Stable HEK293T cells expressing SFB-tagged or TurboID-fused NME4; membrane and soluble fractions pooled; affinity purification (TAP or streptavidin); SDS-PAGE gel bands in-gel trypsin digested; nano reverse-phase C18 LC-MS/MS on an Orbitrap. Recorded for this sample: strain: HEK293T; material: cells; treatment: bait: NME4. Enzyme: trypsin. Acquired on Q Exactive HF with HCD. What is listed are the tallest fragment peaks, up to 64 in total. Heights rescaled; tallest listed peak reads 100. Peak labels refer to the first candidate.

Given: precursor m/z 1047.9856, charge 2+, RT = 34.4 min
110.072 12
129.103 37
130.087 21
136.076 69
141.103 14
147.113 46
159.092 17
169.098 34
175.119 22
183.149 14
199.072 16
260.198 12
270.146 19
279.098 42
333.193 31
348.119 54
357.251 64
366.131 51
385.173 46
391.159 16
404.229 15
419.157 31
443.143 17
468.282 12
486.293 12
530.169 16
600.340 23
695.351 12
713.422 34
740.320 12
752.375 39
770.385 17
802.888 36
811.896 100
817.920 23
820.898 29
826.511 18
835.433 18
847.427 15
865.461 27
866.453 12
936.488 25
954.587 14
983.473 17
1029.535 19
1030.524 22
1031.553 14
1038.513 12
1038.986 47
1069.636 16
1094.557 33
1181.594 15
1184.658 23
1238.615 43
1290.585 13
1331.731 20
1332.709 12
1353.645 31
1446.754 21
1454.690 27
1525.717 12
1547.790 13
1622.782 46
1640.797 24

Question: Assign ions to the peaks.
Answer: 147.113 y1, 260.198 y2, 357.251 y3, 486.293 y4, 600.340 y5, 713.422 y6, 826.511 y7, 1069.636 y9, 1184.658 y10, 1331.731 y11, 1446.754 y12, 1547.790 y13, 817.920 y14^2+, 983.473 y17^2+, 129.103 y1-18, 130.087 y1-17, 468.282 y4-18, 199.072 b2-18, 443.143 b4-18, 530.169 b5-18, 1038.986 parent-18^2+

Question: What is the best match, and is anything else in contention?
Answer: ESEDSTDFN[Deamidated]DKILNEPLK
Estimated confidence: 99%

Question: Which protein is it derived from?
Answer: Small ribosomal subunit protein uS2m (MRPS2, Q9Y399), residues 51 to 68.

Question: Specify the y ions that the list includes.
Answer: y1, y2, y3, y4, y5, y6, y7, y9, y10, y11, y12, y13, y14 and y17.